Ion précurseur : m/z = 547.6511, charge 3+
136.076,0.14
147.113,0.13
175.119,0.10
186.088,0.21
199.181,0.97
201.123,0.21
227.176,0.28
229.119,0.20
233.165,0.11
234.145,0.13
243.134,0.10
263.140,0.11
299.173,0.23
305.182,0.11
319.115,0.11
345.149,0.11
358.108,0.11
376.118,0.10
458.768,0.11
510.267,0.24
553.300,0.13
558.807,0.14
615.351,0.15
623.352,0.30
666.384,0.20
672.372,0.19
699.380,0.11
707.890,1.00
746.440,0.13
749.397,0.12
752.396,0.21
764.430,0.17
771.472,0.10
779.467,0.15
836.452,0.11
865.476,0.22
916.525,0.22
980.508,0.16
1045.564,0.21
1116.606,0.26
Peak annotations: y1 +K = 147.113 | y2 +S = 234.145 | y3 +A = 305.182 | y5 +FT = 553.300 | y6 +L = 666.384 | y7 +I = 779.467 | y8 +H = 916.525 | y8^2+ = 458.768 | y9 +E = 1045.564 | y10 +A = 1116.606 | y10^2+ = 558.807 | y11^2+ +L = 615.351 | y12^2+ +N = 672.372 | y13^2+ +A = 707.890 | y14^2+ +I = 764.430 | b2 +LI = 227.176 | y13-NH3^2+ = 699.380 | a2 = 199.181 | internal AN = 186.088 | internal IAN = 299.173
What it could be: {"LIANLAEHILFTASK": "99%"}
Elemental formula: C76H125N19O21
Calculated monoisotopic mass: 1639.9297 Da
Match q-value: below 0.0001
Protein match: Glycerol-3-phosphate acyltransferase 1, mitochondrial (GPAM, Q9HCL2)
Organism: Homo sapiens

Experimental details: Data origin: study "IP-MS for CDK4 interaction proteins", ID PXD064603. The biological source of the sample is Homo sapiens. The sample: strain: HEK-293T; material: cells; genotype: Flag empty vector; treatment: anti-Flag immunoprecipitation; time: 48 h after transfection; extract: Flag M2-agarose pull-down, SDS-PAGE. Protein cleavage by trypsin. Note that the data were acquired on Orbitrap Fusion Lumos with HCD fragmentation.